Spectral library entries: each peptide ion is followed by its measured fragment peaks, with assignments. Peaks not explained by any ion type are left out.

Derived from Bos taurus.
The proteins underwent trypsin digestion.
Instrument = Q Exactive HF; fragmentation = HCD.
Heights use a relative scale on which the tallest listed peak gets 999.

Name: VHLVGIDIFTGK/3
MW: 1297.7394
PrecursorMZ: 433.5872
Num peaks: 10
147.112 166 y1
204.134 543 y2
237.133 751 b2
305.181 500 y3
350.218 579 b3
452.249 999 y4
506.308 646 b5
565.334 240 y5
680.358 297 y6
734.418 375 b7
Probability: 99%

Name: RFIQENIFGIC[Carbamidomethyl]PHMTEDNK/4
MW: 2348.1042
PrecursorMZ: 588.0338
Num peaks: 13
147.113 252 y1
261.157 376 y2
292.129 241 y7+++
304.177 144 b2
417.262 603 b3
545.322 544 b4
674.360 311 b5
724.817 200 y12++
760.408 370 a6
788.405 999 b6
873.492 147 a7
901.490 143 b7
971.415 456 y8
Probability: 99%